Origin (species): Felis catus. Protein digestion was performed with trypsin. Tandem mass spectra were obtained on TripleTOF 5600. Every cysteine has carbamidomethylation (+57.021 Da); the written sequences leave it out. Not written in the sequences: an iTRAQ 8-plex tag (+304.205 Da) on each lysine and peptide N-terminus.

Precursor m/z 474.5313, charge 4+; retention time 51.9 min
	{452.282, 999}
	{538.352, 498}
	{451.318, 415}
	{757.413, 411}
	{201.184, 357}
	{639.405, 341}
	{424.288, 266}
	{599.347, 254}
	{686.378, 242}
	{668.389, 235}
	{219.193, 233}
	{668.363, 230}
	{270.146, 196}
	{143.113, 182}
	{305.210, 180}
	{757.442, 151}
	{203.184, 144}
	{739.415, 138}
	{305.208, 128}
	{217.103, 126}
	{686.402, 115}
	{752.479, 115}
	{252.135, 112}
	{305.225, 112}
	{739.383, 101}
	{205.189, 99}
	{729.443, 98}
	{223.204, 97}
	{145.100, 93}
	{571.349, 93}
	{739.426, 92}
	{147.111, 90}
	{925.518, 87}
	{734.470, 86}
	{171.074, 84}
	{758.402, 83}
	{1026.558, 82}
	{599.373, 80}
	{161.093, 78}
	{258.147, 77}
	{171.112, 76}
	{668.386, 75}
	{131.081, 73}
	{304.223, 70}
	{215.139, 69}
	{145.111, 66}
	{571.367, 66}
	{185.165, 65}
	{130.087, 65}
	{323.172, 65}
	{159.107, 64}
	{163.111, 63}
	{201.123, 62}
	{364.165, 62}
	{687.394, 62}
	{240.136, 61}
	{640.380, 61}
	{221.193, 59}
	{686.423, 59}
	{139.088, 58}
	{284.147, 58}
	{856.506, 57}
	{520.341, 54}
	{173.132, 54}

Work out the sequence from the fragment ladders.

The neutral mass of the precursor (m/z 474.5313, 4+) is 1894.096 Da.

y-ion ladder, read starting at the C-terminus, from H2O plus a proton (19.018):
y1 451.318: +432.300 = K(+304.21)
y2 538.352: +87.034 = S
y3 639.405: +101.053 = T
y4 752.479: +113.074 = L/I
Gap between the last y ion and the whole peptide (MH+): 1142.62 = an unread stretch

Take a proton (1.007) as the start and read the b series from the N-terminus:
b1 452.282: +451.275 = F with the terminal +304.21
b2 599.347: +147.065 = F
b3 686.378: +87.031 = S
b4 757.413: +71.035 = A

b 757.413 plus y 752.479 differs from the neutral mass plus two protons by 386.22 = an unread stretch

Partial sequence: FFSA<386.22>LTSK. L is written for L/I.

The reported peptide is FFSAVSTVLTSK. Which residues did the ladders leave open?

VSTV accounts for the 386.22 gap (calc. 386.217).
Whole peptide: calculated 1894.103 Da, measured 1894.096.

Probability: 99%
Annotated peaks: y1 (451.318), y2 (538.352), y3 (639.405), y4 (752.479), b1 (452.282), b2 (599.347), b3 (686.378), b4 (757.413), y2-H2O (520.341), y4-H2O (734.470), y10-NH3^2+ (640.380), b3-H2O (668.363), b4-H2O (739.415), b6-H2O (925.518), b7-H2O (1026.558), a1 (424.288), a2 (571.349), int(AV) (171.112), int(TV) (201.123), int(LT) (215.139), int(SAV-H2O) (240.136), int(SAV) (258.147), intact tag (305.210)